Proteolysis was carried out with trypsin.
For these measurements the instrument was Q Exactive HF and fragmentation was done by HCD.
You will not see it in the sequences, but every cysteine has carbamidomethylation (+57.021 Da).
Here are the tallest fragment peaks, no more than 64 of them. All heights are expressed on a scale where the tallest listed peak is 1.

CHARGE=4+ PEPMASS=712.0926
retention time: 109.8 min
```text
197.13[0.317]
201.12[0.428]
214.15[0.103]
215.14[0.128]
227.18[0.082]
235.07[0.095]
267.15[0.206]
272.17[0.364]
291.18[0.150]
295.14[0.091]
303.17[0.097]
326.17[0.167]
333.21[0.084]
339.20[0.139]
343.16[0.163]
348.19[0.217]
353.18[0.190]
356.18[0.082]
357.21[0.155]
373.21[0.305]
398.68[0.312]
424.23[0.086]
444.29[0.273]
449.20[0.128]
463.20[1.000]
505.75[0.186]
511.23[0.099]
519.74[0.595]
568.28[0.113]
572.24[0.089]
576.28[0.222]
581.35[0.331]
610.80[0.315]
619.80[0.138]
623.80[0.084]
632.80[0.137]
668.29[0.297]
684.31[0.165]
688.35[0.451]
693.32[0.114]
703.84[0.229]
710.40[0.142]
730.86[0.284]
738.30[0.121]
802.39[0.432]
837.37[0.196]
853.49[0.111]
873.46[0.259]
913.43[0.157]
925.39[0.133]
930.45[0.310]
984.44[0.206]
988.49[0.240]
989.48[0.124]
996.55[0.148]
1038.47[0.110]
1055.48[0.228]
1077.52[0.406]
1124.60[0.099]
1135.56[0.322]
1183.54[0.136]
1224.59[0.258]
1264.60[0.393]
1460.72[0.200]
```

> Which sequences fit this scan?
MNREHQELLSM[+15.9949]PVEFDYEHGLVR
P(correct): 0.99

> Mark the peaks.
internal PV = 197.13; internal LS = 201.12; internal LL = 227.18; internal SM[+15.9949] = 235.07; y5^2 = 291.18; internal PVE = 326.17; b6^2 = 398.68; y4 = 444.29; b7^2 = 463.20; b8-NH3^2 = 511.23; b8^2 = 519.74; y9^2 = 568.28; b9^2 = 576.28; y5 = 581.35; b10-H2O^2 = 610.80; b10^2 = 619.80; y10-H2O^2 = 623.80; y10^2 = 632.80; b5 = 668.29; b11-H2O^2 = 684.31; b11^2 = 693.32; y6 = 710.40; y12^2 = 730.86; y7 = 873.46; b7 = 925.39; y8 = 988.49; b8 = 1038.47; y9 = 1135.56; y10 = 1264.60; y12 = 1460.72

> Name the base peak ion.
The signal at m/z 463.20 corresponds to b7^2, namely the first 7 residues (MNREHQE), charge 2+.